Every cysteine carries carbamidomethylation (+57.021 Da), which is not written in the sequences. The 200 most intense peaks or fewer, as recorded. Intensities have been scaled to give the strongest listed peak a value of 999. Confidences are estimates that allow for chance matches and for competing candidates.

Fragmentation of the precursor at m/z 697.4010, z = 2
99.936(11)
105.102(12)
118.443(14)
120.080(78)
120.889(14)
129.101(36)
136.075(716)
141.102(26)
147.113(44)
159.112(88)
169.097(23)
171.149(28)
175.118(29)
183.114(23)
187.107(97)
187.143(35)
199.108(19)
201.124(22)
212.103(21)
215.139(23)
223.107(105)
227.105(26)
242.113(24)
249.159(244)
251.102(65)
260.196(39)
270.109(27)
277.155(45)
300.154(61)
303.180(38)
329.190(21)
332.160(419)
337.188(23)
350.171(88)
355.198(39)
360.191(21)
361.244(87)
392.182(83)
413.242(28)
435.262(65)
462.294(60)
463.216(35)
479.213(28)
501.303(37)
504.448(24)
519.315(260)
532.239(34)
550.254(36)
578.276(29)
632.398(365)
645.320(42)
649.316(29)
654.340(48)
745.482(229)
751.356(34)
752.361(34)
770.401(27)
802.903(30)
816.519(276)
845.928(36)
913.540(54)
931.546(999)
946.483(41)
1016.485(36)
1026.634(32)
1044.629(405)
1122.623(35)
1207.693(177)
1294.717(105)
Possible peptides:
1) VSYIDAILGTTLK 0.99
Modifications: none | Chemical formula: C64H108N14O20 | Precursor mass error: +0.7 ppm | Intensity explained: 83% | Protein match: Chaperone protein dnaJ A6 (KIW84_052724, A0A9D4WQT0) | Residues: 439-451 | Taxon: Pisum sativum | Order not shown by the fragments: none
Assignments: 129.10 y1-H2O, 136.08 immonium Y, 147.11 y1, 159.11 a2, 169.10 b2-H2O, 187.11 b2, 187.14 int(TL-CO), 215.14 int(TL), 223.11 int(SY-CO), 249.16 int(YI-CO), 251.10 int(SY), 260.20 y2, 277.16 int(YI), 300.15 int(IDA), 332.16 b3-H2O, 350.17 b3, 361.24 y3, 392.18 int(YID), 413.24 int(IDAI), 462.29 y4, 463.22 int(YIDA), 479.21 int(SYID), 501.30 y5-H2O, 519.32 y5, 578.28 b5, 632.40 y6, 649.32 b6, 745.48 y7, 816.52 y8, 913.54 y9-H2O, 931.55 y9, 1044.63 y10, 1207.69 y11, 1294.72 y12

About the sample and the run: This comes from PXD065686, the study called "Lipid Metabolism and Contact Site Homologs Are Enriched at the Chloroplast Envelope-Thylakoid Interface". The origin of the sample is Lathyrus oleraceus. Conditions of this sample: material: chloroplast membrane fraction; extract: sucrose gradient membrane fraction, in-gel tryptic digest. The proteins had been digested by trypsin. Acquired on Orbitrap Eclipse.